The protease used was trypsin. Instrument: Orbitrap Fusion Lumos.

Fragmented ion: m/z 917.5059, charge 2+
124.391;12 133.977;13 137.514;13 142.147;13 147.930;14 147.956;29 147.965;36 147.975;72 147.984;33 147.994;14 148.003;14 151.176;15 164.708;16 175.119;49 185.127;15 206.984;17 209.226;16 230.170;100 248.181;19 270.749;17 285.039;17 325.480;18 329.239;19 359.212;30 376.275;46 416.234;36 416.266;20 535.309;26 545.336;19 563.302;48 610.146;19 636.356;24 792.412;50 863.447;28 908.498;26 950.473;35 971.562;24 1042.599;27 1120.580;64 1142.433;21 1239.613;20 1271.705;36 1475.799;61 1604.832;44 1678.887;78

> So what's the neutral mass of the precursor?
First m/z − 1.00728, then × 2: 1832.997 Da.

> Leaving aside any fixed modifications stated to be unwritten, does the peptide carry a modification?
Yes, it bears a TMT 6/10/11-plex tag on the N-terminus.

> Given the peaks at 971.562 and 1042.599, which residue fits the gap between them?
The residue matching the gap of 71.037 is alanine (A), residue mass 71.037.

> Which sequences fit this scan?
(tmt)-EGFTQASLGLLANQR, high, 99%

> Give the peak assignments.
175.119 y1; 185.127 internal LA; 230.170 tag ion; 359.212 b1; 416.234 b2; 535.309 a3; 563.302 b3; 636.356 y12(2+); 792.412 b5; 863.447 b6; 908.498 precursor-18(2+); 950.473 b7; 971.562 y9; 1042.599 y10; 1120.580 b9; 1271.705 y12; 1475.799 y14

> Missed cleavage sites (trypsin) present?
Count: 0.

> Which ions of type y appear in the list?
y1, y9, y10, y12 and y14.

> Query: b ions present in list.
b1, b2, b3, b5, b6, b7 and b9.

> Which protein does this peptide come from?
VPS50 subunit of EARP/GARPII complex (VPS50, A0A8C0S7Q6), residues 150 to 164.